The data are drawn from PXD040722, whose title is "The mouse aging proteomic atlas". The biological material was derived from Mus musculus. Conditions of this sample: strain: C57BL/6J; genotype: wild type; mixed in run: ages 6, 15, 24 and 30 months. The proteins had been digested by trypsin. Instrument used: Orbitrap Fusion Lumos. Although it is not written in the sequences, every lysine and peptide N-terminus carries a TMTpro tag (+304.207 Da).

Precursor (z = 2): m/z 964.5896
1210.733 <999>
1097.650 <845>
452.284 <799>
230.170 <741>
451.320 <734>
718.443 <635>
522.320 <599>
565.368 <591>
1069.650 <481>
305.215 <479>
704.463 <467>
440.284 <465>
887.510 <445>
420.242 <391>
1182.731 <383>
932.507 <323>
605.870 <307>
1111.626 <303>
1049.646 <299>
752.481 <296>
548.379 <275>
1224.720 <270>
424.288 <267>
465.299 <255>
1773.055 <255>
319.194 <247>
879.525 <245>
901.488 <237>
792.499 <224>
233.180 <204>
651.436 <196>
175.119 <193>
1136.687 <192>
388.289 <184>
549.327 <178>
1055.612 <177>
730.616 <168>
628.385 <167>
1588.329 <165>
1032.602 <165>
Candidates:
1. FILNSPTVTSIK: near certain
Modifications: only the fixed ones; Elemental formula: C77[13C]14H152N16[15N]4O24; Monoisotopic mass: 1927.1639 Da; Mass error: +0.4 ppm; Share of listed intensity explained: 29%; Backbone bonds with an ion: 7 of 11; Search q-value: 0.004; Observed mass: 1927.165 Da; Termini: one end was not made by the enzyme
Fragment annotation: 451.32 y1 | 651.44 y3 | 752.48 y4 | 1049.65 y7 | 1136.69 y8 | 452.28 b1 | 565.37 b2 | 792.50 b4 | 879.53 b5 | 424.29 a1 | 305.22 intact tag